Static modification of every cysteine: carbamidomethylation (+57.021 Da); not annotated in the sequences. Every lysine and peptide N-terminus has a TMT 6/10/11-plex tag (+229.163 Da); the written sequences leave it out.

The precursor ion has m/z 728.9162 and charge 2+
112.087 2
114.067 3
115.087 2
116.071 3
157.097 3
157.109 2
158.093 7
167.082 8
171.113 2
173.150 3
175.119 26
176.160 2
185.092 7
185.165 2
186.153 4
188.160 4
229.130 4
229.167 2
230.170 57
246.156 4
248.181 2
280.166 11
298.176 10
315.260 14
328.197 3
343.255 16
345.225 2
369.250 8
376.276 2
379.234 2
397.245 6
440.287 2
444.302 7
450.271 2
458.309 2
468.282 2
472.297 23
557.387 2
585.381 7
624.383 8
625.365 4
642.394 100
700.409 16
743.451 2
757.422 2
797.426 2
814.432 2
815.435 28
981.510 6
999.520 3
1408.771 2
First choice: LELDDPSLVAR (confidence 99%)
Mods: only the fixed ones
Formula: C61[13C]4H110N15[15N]O21
Calculated mass: 1455.8136 Da
Error: +2.9 ppm
Neutral mass: 1455.818 Da
Residues whose order the peaks leave open: P6-S7
Assignments: immonium R-NH3 at 112.087; internal PS-CO at 157.097; y1-H2O+ at 157.109; y1-NH3+ at 158.093; internal PS-H2O at 167.082; internal VA at 171.113; y1+ at 175.119; internal PS at 185.092; y2-NH3+ at 229.130; cleaved tag at 230.170; y2+ at 246.156; internal PSL-H2O at 280.166; internal PSL at 298.176; a1+ at 315.260; y3-NH3+ at 328.197; b1+ at 343.255; y3+ at 345.225; internal PSLV at 397.245; a2+ at 444.302; y4+ at 458.309; internal PSLVA at 468.282; b2+ at 472.297; a3+ at 557.387; b3+ at 585.381; y6-H2O+ at 624.383; y6-NH3+ at 625.365; y6+ at 642.394; b4+ at 700.409; y7+ at 757.422; b5-H2O+ at 797.426; b5+ at 815.435; b7-H2O+ at 981.510; b7+ at 999.520

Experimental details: The sample analysed here came from Emiliania huxleyi. The proteins were cleaved with trypsin. Setup: Q Exactive HF, HCD.